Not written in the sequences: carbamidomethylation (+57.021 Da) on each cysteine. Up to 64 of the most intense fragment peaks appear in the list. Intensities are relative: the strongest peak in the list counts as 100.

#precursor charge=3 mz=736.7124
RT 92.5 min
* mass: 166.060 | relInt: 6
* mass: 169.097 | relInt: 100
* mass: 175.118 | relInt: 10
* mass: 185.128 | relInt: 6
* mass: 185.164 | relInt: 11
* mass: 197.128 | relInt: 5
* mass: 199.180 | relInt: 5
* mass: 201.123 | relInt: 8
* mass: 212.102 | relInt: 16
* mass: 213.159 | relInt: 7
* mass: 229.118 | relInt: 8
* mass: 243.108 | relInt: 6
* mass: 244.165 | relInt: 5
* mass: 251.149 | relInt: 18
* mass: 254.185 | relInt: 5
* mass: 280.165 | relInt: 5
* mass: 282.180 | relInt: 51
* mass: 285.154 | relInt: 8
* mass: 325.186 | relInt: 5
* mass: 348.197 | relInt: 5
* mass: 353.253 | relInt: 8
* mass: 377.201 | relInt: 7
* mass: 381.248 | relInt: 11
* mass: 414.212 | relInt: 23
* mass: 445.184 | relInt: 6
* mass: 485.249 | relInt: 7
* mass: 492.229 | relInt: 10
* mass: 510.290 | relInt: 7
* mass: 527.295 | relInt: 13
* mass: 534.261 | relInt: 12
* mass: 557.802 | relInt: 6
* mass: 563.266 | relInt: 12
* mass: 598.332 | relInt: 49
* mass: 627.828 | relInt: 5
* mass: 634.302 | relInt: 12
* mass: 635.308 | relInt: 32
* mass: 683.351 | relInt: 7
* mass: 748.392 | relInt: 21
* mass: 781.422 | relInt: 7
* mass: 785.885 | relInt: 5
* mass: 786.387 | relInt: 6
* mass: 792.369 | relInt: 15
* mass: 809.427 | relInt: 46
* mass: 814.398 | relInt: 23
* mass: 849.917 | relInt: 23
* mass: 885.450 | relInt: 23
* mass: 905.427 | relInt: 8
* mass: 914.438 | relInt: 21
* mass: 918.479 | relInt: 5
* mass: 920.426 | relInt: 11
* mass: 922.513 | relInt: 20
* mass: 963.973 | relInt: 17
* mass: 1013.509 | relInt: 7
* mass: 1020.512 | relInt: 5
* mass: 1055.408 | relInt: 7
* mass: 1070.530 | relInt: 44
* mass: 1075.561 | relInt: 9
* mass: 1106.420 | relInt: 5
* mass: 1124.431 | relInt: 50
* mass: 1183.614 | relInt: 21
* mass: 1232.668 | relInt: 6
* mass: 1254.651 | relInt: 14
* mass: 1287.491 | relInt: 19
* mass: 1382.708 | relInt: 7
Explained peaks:
b2: 169.097
y1: 175.118
int. AI: 185.128
int. IV-28: 185.164
int. VE-28: 201.123
int. IV: 213.159
int. VE: 229.118
int. HL: 251.149
a3: 254.185
b3: 282.180
a4: 353.253
b4: 381.248
b5: 510.290
y5: 534.261
y12^2+: 627.828
y6: 635.308
y13-17^2+: 683.351
y7: 748.392
y15^2+: 785.885
y15^2+ isotope: 786.387
y16^2+: 814.398
y17^2+: 849.917
y8: 885.450
y18-18^2+: 905.427
y18^2+: 914.438
y19^2+: 963.973
y9: 1013.509
y20^2+: 1020.512
y10: 1070.530
y11: 1183.614
y12: 1254.651
y13: 1382.708
Call: PAIVEAGGMQALGQHLTGSSQR
Confidence: almost certain
Mods: none
Molecular formula: C92H154N30O31S
Bond coverage: 16 of 21
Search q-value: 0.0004
Protein: Junction plakoglobin (JUP, A0A671VSV9)
Location: 355-376
Observed mass: 2207.115 Da
Order not fixed by the main ion series: P1-A2, G8-M9, G18-Q21

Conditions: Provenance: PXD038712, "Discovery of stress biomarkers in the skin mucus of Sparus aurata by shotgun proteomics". This one is from Sparus aurata. The sample: material: skin mucus; treatment: hypoxia. Cleaved with trypsin. Measured on Q Exactive.